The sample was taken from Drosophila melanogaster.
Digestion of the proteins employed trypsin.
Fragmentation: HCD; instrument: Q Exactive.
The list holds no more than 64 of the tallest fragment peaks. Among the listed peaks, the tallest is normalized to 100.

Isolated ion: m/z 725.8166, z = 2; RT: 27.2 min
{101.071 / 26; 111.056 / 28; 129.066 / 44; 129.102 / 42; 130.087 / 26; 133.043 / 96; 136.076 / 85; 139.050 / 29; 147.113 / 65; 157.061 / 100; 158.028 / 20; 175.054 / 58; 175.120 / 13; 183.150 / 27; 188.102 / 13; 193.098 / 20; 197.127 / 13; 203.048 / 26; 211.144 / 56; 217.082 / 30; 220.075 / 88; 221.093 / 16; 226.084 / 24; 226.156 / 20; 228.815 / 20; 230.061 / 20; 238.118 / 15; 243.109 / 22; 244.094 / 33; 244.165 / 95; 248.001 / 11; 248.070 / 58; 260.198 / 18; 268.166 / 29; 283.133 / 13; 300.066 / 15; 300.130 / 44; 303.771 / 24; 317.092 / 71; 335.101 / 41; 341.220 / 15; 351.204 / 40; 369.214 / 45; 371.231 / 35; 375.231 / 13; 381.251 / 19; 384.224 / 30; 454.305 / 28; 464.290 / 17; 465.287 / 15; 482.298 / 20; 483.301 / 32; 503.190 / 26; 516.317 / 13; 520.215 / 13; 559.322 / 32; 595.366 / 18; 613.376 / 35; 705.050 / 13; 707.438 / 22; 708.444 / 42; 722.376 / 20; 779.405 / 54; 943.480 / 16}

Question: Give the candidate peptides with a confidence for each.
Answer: C(+57.02)SSSSYGYGNQIK
Estimated probability: 0.99

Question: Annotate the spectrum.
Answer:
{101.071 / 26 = Q immonium; 111.056 / 28 = ?; 129.066 / 44 = ?; 129.102 / 42 = y(1)-H2O; 130.087 / 26 = y(1)-NH3; 133.043 / 96 = a(1); 136.076 / 85 = Y immonium; 139.050 / 29 = ?; 147.113 / 65 = y(1); 157.061 / 100 = ?; 158.028 / 20 = ?; 175.054 / 58 = ?; 175.120 / 13 = ?; 183.150 / 27 = ?; 188.102 / 13 = ?; 193.098 / 20 = ?; 197.127 / 13 = ?; 203.048 / 26 = ?; 211.144 / 56 = ?; 217.082 / 30 = ?; 220.075 / 88 = a(2); 221.093 / 16 = ?; 226.084 / 24 = ?; 226.156 / 20 = ?; 228.815 / 20 = ?; 230.061 / 20 = b(2)-H2O; 238.118 / 15 = ?; 243.109 / 22 = ?; 244.094 / 33 = ?; 244.165 / 95 = ?; 248.001 / 11 = ?; 248.070 / 58 = b(2); 260.198 / 18 = y(2); 268.166 / 29 = ?; 283.133 / 13 = ?; 300.066 / 15 = ?; 300.130 / 44 = int(GNQ); 303.771 / 24 = ?; 317.092 / 71 = b(3)-H2O; 335.101 / 41 = b(3); 341.220 / 15 = ?; 351.204 / 40 = ?; 369.214 / 45 = ?; 371.231 / 35 = y(3)-NH3; 375.231 / 13 = ?; 381.251 / 19 = ?; 384.224 / 30 = ?; 454.305 / 28 = ?; 464.290 / 17 = ?; 465.287 / 15 = ?; 482.298 / 20 = ?; 483.301 / 32 = ?; 503.190 / 26 = ?; 516.317 / 13 = ?; 520.215 / 13 = ?; 559.322 / 32 = y(5); 595.366 / 18 = ?; 613.376 / 35 = ?; 705.050 / 13 = ?; 707.438 / 22 = ?; 708.444 / 42 = ?; 722.376 / 20 = y(6); 779.405 / 54 = y(7); 943.480 / 16 = ?}

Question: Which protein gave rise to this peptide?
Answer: Trypsin beta (betaTry, P35004), residues 180 to 192.